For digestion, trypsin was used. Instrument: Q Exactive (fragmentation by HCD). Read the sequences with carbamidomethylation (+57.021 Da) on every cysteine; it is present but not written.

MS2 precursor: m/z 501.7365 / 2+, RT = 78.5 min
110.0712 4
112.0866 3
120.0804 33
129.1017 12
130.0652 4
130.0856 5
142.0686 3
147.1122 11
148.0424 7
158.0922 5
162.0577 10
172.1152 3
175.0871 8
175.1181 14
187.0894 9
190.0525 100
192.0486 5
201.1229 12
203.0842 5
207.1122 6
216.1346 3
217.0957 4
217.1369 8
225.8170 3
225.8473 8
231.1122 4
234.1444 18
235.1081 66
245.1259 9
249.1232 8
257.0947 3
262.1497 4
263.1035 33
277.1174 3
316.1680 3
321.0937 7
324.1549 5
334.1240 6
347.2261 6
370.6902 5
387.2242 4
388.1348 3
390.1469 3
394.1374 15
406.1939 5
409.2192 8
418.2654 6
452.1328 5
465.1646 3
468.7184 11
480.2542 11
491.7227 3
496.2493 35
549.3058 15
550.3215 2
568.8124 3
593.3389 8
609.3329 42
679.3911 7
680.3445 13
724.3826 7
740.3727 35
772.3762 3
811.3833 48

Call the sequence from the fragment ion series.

The precursor at m/z 501.7365 with charge 2+ has a neutral mass of 1001.458 Da.

y ions read from the C-terminal end; the starting point is water plus a proton (19.018):
y1 175.1181: +156.1003 = R
y2 262.1497: +87.0316 = S
y3 409.2192: +147.0695 = F
y4 496.2493: +87.0301 = S
y5 609.3329: +113.0836 = L/I
y6 740.3727: +131.0398 = M
From the last y ion to the whole peptide (MH+): 262.09 = a gap consistent with D + F, or M + M

b series, reading in from the N-terminus, initial value a proton (1.007):
b2 263.1035: +262.0962 = a gap consistent with D + F, or M + M
b3 394.1374: +131.0339 = M

Together the steps give {262.0962}MLSFSR, with each open stretch written as its mass. L is written for L/I.

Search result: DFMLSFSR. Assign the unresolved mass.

The gap of 262.0962 is DF, calculated 262.095.
The peptide's calculated mass is 1001.464 Da.

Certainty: 99%
Fragment ions:
175.12 → y1
262.15 → y2
409.22 → y3
496.25 → y4
609.33 → y5
740.37 → y6
370.69 → y6++
263.10 → b2
394.14 → b3
158.09 → y1-NH3
245.13 → y2-NH3
235.11 → a2
201.12 → int. LS
112.09 → imm. R-NH3
120.08 → imm. F